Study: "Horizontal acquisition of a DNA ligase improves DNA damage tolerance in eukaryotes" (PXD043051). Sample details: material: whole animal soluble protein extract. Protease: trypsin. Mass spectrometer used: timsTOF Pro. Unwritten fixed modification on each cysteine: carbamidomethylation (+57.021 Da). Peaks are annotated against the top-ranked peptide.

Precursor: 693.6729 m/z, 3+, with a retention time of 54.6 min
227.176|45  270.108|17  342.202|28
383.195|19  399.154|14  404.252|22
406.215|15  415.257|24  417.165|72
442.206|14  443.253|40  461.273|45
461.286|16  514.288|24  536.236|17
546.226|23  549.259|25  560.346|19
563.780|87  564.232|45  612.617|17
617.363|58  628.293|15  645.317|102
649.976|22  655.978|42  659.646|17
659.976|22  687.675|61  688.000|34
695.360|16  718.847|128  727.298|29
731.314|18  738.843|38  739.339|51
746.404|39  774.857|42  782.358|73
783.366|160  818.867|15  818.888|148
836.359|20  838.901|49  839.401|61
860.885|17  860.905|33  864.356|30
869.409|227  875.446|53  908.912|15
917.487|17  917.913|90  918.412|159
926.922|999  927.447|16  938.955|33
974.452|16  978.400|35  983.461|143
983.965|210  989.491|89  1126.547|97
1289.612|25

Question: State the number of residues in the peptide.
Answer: 19 residues long.

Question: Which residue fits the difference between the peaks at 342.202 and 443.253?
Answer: The interval measures 101.051 and matches threonine (T), residue mass 101.048.

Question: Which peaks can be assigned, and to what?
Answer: 227.176: b2 | 342.202: b3 | 404.252: y4 | 415.257: a4 | 417.165: internal DTAE | 443.253: b4 | 461.273: y5 | 514.288: b5 | 560.346: y6 | 563.780: y11(2+) | 617.363: y7 | 645.317: y12(2+) | 655.978: y18(3+) | 687.675: precursor-H2O(3+) | 688.000: precursor-NH3(3+) | 718.847: y13(2+) | 746.404: y8 | 774.857: y14-NH3(2+) | 783.366: y14(2+) | 818.888: y15(2+) | 860.885: y16-NH3(2+) | 869.409: y16(2+) | 875.446: y9 | 917.913: y17-H2O(2+) | 918.412: y17-NH3(2+) | 926.922: y17(2+) | 974.452: y18-H2O(2+) | 983.461: y18(2+) | 983.965: y18(2+)+i | 989.491: y10 | 1126.547: y11 | 1289.612: y12

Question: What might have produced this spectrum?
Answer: LIDTAEFYHNEEGVGSGLK
Conf.: high, 99%